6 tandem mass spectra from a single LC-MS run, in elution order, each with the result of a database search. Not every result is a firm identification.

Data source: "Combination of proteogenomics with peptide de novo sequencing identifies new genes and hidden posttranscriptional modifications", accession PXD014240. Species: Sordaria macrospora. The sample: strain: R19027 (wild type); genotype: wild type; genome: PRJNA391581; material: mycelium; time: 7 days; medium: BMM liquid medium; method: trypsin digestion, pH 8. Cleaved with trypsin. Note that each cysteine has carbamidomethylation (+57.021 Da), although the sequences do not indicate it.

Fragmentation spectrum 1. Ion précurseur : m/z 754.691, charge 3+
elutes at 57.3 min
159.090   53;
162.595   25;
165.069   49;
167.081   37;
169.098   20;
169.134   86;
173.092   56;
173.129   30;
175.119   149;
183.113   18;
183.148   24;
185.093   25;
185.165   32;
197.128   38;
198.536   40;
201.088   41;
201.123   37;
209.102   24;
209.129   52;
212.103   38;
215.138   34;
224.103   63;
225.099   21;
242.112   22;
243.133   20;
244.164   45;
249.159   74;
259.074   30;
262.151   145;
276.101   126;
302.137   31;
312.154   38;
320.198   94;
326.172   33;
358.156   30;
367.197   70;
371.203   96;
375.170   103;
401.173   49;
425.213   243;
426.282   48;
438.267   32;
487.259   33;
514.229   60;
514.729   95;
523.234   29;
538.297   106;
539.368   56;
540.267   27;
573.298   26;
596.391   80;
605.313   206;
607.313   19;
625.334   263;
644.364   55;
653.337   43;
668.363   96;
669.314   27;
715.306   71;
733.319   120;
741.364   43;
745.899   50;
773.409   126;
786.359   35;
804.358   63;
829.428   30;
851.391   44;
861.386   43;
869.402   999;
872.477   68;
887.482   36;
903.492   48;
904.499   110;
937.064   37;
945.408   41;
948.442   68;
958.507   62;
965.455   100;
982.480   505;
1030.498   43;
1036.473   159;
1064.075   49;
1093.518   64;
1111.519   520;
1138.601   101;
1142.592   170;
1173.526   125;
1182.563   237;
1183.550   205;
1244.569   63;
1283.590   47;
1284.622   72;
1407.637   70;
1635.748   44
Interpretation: no reliable match

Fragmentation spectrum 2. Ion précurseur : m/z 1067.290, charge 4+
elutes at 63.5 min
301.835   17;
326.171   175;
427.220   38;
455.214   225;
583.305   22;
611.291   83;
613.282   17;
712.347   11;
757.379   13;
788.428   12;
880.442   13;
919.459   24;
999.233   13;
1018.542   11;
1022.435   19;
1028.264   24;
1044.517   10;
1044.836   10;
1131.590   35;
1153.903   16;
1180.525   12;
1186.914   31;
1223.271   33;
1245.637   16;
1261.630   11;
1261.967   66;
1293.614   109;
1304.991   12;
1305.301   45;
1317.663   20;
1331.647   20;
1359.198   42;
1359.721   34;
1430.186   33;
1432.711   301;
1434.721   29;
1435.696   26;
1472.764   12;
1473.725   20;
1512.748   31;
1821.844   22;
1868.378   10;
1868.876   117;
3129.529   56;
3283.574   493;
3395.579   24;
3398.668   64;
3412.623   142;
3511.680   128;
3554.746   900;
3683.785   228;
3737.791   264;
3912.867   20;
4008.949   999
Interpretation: SAVPEVEPAGSLPPRPVPVPQELPREEDLPVEEDSHDPR
Confidence: 60%
Alternative assignments: nothing close
Fragment assignments: 326.171 is internal-VPE, 455.214 is internal-PEVE, 583.305 is b6, 611.291 is y5, 712.347 is b7, 880.442 is b9, 919.459 is b10-H2O, 1180.525 is y10, 1261.630 is y34+++, 1293.614 is y11, 3129.529 is y27, 3554.746 is y32, 3683.785 is y33, 4008.949 is y36

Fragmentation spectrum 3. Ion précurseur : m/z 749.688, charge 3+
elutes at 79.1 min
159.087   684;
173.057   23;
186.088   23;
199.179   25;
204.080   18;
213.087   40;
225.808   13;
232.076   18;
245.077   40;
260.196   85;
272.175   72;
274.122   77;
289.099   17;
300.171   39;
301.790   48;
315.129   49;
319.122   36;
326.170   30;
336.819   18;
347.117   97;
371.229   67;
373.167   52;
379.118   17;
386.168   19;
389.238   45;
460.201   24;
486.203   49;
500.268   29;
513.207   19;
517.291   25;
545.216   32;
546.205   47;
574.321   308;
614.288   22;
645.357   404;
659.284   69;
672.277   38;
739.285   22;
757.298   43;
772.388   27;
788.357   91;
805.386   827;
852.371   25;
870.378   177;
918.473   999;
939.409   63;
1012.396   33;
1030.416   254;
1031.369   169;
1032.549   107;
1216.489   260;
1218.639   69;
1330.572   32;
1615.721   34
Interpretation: no confident match

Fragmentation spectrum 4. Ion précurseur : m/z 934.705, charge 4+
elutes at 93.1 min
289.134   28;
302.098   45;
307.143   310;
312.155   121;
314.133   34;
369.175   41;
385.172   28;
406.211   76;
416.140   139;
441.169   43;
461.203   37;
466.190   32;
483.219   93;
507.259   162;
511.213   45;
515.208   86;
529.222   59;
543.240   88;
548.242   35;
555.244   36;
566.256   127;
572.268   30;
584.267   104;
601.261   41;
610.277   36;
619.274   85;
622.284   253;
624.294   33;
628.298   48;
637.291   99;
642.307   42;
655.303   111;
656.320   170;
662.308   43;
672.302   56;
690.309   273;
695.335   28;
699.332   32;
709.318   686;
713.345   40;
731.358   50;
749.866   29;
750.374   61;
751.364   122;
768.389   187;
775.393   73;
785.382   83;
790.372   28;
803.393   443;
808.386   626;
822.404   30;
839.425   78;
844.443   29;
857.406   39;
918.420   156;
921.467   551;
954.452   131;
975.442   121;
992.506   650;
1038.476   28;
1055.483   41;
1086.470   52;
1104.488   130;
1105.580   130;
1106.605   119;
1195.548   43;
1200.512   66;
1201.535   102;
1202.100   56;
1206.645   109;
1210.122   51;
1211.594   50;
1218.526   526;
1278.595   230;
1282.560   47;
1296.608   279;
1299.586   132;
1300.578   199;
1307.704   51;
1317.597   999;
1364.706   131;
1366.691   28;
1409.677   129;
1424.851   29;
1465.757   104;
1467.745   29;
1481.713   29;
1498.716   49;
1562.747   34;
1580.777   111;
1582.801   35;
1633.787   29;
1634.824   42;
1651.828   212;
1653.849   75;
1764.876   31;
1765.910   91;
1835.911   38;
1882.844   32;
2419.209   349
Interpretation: no confident match

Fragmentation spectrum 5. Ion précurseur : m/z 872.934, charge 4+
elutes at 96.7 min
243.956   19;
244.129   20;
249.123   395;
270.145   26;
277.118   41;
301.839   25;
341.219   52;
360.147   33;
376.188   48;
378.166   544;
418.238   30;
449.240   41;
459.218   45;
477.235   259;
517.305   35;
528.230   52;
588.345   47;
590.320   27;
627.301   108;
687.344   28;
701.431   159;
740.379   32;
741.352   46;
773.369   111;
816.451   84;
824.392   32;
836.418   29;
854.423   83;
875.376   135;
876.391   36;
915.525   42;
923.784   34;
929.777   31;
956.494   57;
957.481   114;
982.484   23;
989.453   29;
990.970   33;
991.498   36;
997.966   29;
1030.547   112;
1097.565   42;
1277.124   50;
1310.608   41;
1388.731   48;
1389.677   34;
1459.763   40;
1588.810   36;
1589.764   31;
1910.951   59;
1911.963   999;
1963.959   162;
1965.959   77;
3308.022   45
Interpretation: no reliable match

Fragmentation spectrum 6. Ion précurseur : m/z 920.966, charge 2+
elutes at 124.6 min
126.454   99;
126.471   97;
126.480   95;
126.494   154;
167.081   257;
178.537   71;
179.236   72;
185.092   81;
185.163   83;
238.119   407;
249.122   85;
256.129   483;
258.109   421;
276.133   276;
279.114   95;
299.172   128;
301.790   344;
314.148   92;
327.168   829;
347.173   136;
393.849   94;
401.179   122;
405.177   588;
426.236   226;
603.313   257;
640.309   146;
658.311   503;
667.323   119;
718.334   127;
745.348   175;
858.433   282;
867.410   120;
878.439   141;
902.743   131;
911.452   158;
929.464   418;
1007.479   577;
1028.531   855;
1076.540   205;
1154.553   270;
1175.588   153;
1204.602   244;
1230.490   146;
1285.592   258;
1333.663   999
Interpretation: not identified